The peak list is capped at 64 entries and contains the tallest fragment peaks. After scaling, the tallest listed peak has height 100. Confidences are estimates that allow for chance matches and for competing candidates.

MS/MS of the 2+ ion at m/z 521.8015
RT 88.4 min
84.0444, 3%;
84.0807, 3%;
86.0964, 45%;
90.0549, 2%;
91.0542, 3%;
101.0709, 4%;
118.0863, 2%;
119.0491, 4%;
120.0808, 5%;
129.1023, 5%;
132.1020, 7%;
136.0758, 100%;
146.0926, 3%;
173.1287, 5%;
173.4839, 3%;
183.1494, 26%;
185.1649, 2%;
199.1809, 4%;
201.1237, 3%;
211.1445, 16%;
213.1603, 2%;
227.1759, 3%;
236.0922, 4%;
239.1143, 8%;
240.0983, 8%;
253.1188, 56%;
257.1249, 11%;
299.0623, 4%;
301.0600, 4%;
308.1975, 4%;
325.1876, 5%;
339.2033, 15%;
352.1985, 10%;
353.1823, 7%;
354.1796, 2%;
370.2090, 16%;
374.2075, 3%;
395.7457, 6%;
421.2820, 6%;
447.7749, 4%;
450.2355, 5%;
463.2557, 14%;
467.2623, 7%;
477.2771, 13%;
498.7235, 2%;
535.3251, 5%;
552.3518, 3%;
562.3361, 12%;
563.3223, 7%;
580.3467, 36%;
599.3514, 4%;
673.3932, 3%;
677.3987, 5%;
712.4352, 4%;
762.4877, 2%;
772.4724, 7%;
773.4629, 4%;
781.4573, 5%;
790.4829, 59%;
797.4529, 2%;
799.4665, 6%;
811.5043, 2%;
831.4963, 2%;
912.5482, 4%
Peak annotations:
84.0444: imm Q-NH3
86.0964: imm L/I
90.0549: y1+
101.0709: a1+
136.0758: imm Y
183.1494: internal-IP-CO
211.1445: internal-IP
239.1143: b2-H2O+
240.0983: b2-NH3+
253.1188: y2+
257.1249: b2+
308.1975: internal-PIP
339.2033: internal-QIP
352.1985: b3-H2O+
353.1823: b3-NH3+
370.2090: b3+
374.2075: internal-PIY
421.2820: internal-IPIP
450.2355: b4-NH3+
463.2557: y4+
467.2623: b4+
552.3518: a5+
562.3361: b5-H2O+
563.3223: b5-NH3+
580.3467: b5+
673.3932: y6+
677.3987: b6+
762.4877: a7+
772.4724: b7-H2O+
773.4629: b7-NH3+
790.4829: b7+
Sequences that fit:
- QQIPIPIYA [almost certain]
Modifications: none
Calculated mass: 1041.5859 Da
Mass error: +2.5 ppm
Share of listed intensity explained: 79%
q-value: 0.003
From protein: Protein PRRC2C (PRRC2C, Q9Y520)
Location: 2427-2435
Precursor neutral mass: 1041.588 Da
Order taken from the database: none
Further peaks fit a co-eluting peptide: RLISELSLL/2 at m/z 522.33, with y1+ 132.1020, b5+ 599.3514, b6+ 712.4352, b7+ 799.4665, b8+ 912.5482

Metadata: Species of origin: Homo sapiens. Recorded for this sample: run type: fraction series; strain: SK-N-MC expressing HLA-A*02:01; material: cells; health: Ewing sarcoma; treatment: interferon gamma; dose: 100 IU/mL; time: 24 h; extract: HLA class I peptides (bb7.2 immunoprecipitation); fraction: 4. The peptides were measured without protease digestion. Precursors were fragmented using HCD; instrument: Orbitrap Fusion.